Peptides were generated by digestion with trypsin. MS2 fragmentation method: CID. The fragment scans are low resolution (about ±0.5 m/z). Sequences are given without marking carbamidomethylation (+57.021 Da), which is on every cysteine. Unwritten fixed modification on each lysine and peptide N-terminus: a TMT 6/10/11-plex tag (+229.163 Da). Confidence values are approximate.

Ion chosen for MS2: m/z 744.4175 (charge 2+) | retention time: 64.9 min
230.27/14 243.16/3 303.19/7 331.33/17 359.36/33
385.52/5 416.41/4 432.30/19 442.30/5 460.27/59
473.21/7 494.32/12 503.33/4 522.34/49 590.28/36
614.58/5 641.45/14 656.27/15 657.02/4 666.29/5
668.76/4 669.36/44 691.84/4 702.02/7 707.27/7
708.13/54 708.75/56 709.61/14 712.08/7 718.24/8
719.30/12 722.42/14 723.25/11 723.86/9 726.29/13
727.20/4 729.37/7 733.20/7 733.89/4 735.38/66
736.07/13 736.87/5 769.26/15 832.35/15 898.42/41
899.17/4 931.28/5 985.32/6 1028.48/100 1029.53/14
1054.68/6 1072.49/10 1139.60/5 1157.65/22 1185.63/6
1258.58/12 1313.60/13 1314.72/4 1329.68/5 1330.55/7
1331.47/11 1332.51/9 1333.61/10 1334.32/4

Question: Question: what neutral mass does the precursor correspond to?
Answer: In daltons, 1486.820, from (m/z − 1.00728) × 2.

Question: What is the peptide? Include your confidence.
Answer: {"TEPVLESSLQR": 0.99}

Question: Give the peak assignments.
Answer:
331.33: b1
432.30: a2
442.30: b2-H2O
460.27: b2
503.33: y4
590.28: y5
656.27: b4
719.30: y6
735.38: parent-H2O++
769.26: b5
832.35: y7
898.42: b6
985.32: b7
1028.48: y9
1029.53: y9 iso1
1072.49: b8
1139.60: y10-H2O
1157.65: y10
1185.63: b9
1313.60: b10
1314.72: b10 iso1

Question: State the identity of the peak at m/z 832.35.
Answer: What appears at m/z 832.35 is y7, namely the last 7 residues (LESSLQR), charge 1+.